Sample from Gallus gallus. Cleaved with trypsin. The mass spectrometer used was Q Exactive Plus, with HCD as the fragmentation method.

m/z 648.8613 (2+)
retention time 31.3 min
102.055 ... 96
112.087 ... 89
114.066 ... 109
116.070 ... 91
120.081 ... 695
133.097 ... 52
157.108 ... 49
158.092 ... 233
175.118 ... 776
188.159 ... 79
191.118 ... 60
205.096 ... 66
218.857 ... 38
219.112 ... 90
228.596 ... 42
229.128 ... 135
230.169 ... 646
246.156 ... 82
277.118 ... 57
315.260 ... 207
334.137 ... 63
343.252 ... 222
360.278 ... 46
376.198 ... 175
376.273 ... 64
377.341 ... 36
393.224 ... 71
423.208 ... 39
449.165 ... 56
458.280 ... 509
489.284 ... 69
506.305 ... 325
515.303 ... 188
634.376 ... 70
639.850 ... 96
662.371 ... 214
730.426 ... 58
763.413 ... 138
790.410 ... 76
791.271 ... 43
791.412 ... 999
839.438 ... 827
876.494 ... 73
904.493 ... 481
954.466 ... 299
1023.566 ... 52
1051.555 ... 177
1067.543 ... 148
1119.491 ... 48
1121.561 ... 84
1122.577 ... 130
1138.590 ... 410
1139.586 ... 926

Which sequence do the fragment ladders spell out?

With a charge of 2+, the precursor at m/z 648.8613 amounts to 1295.708 Da as a neutral molecule.

y ions in order from the C-terminus, measured from water plus a proton (19.018):
y1 175.118: +156.100 = R
y2 246.156: +71.038 = A
y3 393.224: +147.068 = F
y4 506.305: +113.081 = L/I
y? 839.438: +333.133 = a gap, perhaps F + W, or M(+15.99) + W
y? 954.466: +115.028 = possibly D
Between the last y ion and the whole peptide (MH+): 342.25 = L/I with the terminal +229.16

In the b series, reading runs from the N-terminus and begins at a proton (1.007):
b1 343.252: +342.245 = L/I with the terminal +229.16
b2 458.280: +115.028 = possibly D
b3 515.303: +57.023 = G
b4 662.371: +147.068 = F
b5 791.412: +129.041 = E
b6 904.493: +113.081 = L/I
b7 1051.555: +147.062 = F
Step from the final b ion to the whole peptide (MH+ - H2O): 227.15 = a gap, perhaps A + R

From these steps alone: (+229.16)-L<115.028>GFELFAR. Mass does not tell L from I, so L stands for either.

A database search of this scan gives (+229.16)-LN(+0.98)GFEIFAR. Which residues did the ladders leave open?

115.028: N(+0.98), 115.027 by calculation
Peptide mass: 1295.708 Da (calculated).

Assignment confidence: confident
Fragment ions:
175.118	y1
246.156	y2
393.224	y3
506.305	y4
839.438	y7
954.466	y8
343.252	b1
458.280	b2
515.303	b3
662.371	b4
791.412	b5
904.493	b6
1051.555	b7
157.108	y1-H2O
158.092	y1-NH3
229.128	y2-NH3
376.198	y3-NH3
489.284	y4-NH3
315.260	a1
634.376	a4
763.413	a5
876.494	a6
1023.566	a7
639.850	precursor-H2O(2+)
191.118	internal FA-CO
205.096	internal GF
219.112	internal FA
277.118	internal FE
334.137	internal GFE
449.165	internal N(+0.98)GFE
102.055	imm(E)
112.087	imm(R-NH3)
120.081	imm(F)
230.169	whole tag